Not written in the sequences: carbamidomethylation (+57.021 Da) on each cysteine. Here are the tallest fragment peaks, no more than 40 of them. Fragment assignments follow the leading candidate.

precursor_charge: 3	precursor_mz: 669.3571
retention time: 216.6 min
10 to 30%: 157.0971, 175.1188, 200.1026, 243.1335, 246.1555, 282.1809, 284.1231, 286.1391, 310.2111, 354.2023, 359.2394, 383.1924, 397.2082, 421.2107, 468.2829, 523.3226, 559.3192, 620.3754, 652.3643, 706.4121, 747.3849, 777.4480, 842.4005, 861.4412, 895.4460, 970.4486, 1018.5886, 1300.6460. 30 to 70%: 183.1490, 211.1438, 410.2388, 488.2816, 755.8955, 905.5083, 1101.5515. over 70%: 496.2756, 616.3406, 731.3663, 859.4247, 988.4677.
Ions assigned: 175.1188 = y1; 246.1555 = y2; 359.2394 = y3; 488.2816 = y4; 559.3192 = y5; 616.3406 = y6; 731.3663 = y7; 859.4247 = y8; 988.4677 = y9; 1101.5515 = y10; 1300.6460 = y12; 755.8955 = y14 2+; 157.0971 = b2; 286.1391 = b3; 383.1924 = b4; 496.2756 = b5; 706.4121 = b7; 777.4480 = b8; 905.5083 = b9; 1018.5886 = b10; 842.4005 = y8-NH3; 421.2107 = y8-H2O 2+; 970.4486 = y9-H2O; 747.3849 = y14-NH3 2+; 468.2829 = a5; 183.1490 = int. PL-CO; 200.1026 = int. AQ; 211.1438 = int. PL; 243.1335 = int. LE; 282.1809 = int. PLA; 284.1231 = int. GEP; 397.2082 = int. GEPL; 410.2388 = int. PLAQ; 523.3226 = int. PLAQL; 620.3754 = int. PLPLAQ; 652.3643 = int. PLAQLE
Best match: VGEPLPLAQLEQDGAELAR
Reliability: very high
Mods: none; Calculated monoisotopic mass: 2005.0480 Da; Error: +0.7 ppm; Explained intensity: 96%; Bond coverage: 16 of 18; Precursor neutral mass: 2005.049 Da; Order not shown by the fragments: V1-G2, P6-L7

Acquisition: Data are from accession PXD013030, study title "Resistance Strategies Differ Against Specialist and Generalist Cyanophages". The sample: organism: Synechococcus; treatment: cyanophage infection. Cleavage enzyme: trypsin. The peptide ions were fragmented by HCD; the mass spectrometer was Q Exactive.